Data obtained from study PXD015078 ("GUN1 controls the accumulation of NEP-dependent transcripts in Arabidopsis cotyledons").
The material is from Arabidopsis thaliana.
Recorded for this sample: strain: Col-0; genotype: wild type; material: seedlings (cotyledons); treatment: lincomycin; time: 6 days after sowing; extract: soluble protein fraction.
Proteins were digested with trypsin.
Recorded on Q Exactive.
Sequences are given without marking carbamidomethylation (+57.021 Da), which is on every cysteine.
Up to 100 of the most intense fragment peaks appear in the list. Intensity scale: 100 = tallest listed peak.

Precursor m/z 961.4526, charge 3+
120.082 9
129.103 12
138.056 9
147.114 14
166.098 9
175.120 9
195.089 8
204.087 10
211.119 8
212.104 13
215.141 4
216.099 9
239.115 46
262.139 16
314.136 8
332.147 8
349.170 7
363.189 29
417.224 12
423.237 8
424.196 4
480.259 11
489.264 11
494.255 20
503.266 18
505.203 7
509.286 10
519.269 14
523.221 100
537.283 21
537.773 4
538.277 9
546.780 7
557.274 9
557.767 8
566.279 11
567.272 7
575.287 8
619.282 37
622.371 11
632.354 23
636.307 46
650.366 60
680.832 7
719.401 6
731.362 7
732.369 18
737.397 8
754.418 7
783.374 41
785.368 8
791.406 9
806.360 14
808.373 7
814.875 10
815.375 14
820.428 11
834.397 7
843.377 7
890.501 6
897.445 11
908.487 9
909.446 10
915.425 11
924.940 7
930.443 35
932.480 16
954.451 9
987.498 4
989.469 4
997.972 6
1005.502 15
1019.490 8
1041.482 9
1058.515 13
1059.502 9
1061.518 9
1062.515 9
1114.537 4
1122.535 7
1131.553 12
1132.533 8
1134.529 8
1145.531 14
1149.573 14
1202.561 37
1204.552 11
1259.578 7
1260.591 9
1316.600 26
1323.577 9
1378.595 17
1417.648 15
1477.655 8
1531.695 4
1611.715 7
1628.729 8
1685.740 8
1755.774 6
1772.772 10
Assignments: none made
Suggested sequence: none found
Observed mass: 2881.336 Da